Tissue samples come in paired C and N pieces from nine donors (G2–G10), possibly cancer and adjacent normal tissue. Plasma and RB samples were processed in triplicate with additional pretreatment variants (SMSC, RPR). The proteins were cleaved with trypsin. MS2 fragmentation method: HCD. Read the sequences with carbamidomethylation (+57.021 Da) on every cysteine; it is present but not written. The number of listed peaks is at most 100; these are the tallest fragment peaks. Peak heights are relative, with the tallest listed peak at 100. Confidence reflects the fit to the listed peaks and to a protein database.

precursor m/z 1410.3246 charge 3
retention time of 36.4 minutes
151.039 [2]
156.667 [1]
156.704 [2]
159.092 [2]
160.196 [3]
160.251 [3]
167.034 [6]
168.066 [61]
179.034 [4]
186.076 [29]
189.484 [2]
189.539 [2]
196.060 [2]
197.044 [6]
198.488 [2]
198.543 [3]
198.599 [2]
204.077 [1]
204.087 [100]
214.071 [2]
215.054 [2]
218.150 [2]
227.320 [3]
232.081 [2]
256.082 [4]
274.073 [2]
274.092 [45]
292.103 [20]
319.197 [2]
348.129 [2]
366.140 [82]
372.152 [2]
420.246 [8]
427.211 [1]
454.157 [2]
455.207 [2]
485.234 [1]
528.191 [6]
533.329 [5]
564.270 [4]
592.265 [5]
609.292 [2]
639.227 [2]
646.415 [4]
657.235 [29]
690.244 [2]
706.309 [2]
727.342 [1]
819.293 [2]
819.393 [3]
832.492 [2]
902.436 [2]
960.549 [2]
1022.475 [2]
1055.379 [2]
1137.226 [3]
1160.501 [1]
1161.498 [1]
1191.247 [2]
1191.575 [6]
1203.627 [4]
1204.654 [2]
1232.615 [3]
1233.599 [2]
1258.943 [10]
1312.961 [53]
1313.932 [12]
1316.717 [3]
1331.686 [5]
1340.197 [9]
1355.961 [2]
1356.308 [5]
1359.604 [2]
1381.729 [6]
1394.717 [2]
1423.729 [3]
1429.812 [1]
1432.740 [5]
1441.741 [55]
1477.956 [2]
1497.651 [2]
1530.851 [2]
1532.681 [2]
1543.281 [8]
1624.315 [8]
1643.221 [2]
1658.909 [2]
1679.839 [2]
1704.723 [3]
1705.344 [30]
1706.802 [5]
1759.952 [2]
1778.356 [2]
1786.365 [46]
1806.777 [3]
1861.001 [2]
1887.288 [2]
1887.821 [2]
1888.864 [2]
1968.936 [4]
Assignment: MVSHHN[Glycan:HexNAc3Hex4NeuAc1]LTTGATLINEQWLLTTAK via the M+1 peak (90%)
PTMs: an N-glycan of composition HexNAc3Hex4NeuAc1 on N6; Monoisotopic mass: 4226.9299 Da; Matched intensity: 74%; Backbone bonds with an ion: 17 of 23; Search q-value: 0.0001; Measured neutral mass: 4227.952 Da (M+1 peak); Order taken from the database: M1-H4, G10-A11, N15-E16, A23-K24
Assignments: {"imm(W)": 159.092, "ox HexNAc-2H2O": 168.066, "ox HexNAc-H2O": 186.076, "ox HexNAc": 204.087, "y2": 218.150, "ox NeuAc-H2O": 274.092, "ox NeuAc": 292.103, "y3": 319.197, "ox HexHexNAc": 366.140, "int NEQ": 372.152, "y4": 420.246, "a4": 427.211, "b4": 455.207, "int INEQ": 485.234, "ox Hex2HexNAc": 528.191, "y5": 533.329, "a5": 564.270, "b5": 592.265, "y6": 646.415, "ox HexHexNAcNeuAc": 657.235, "b6": 706.309, "b7": 819.393, "y7": 832.492, "b8-H2O": 902.436, "y8": 960.549, "Y4+++": 1137.226, "Y5+++": 1191.247, "Y5+++ iso1": 1191.575, "y10": 1203.627, "y11": 1316.717, "Y0++": 1340.197, "y12": 1429.812, "Y1++": 1441.741, "y13": 1530.851, "Y2++": 1543.281, "Y3++": 1624.315, "y15": 1658.909, "Y4++": 1705.344, "y16": 1759.952, "Y5++": 1786.365, "y17": 1861.001}